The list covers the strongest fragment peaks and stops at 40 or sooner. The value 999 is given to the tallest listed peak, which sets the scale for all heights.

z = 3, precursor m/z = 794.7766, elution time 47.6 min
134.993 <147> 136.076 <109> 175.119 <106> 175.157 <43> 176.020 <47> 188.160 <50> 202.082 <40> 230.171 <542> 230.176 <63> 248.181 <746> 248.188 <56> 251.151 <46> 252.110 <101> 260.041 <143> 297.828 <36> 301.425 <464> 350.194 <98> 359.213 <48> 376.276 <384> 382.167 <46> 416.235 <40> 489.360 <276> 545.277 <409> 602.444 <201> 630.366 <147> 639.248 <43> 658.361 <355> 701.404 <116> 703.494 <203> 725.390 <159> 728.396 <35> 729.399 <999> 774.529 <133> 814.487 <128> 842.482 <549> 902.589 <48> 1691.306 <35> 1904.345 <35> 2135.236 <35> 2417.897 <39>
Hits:
1) (tmt)-EGEIAIHNSDGQQATILK(tmt) | 0.99
Elemental formula: C97[13C]8H174N26[15N]2O34
Precursor mass error: +5.2 ppm
Intensity explained: 65%
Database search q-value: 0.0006
Protein match: E3 ubiquitin-protein ligase HECTD1 (Hectd1, Q69ZR2)
Position in protein: 766-783
Order not fixed by the main ion series: H7-Q12
Fragment assignments: int NS 202.082 | intact tag 230.171 | int IH 251.151 | int HN 252.110 | b1 359.213 | y1 376.276 | b2 416.235 | y2 489.360 | b3 545.277 | y3 602.444 | a4 630.366 | b4 658.361 | a5 701.404 | y4 703.494 | b5 729.399 | y5 774.529 | a6 814.487 | b6 842.482 | y6 902.589

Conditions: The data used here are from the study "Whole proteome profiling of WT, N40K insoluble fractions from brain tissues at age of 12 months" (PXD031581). The sample analysed here came from Mus musculus. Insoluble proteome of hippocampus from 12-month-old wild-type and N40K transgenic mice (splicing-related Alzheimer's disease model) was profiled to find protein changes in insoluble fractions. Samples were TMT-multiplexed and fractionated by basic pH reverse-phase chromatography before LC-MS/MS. Sample details: run type: fraction series; material: hippocampus; time: 12 months of age; extract: RIPA-insoluble fraction (8 M urea, 2% SDS); tmt mix: wild type and N40K transgenic; fraction: 34. Enzymatic digestion was performed using trypsin. Acquired on Q Exactive HF with HCD.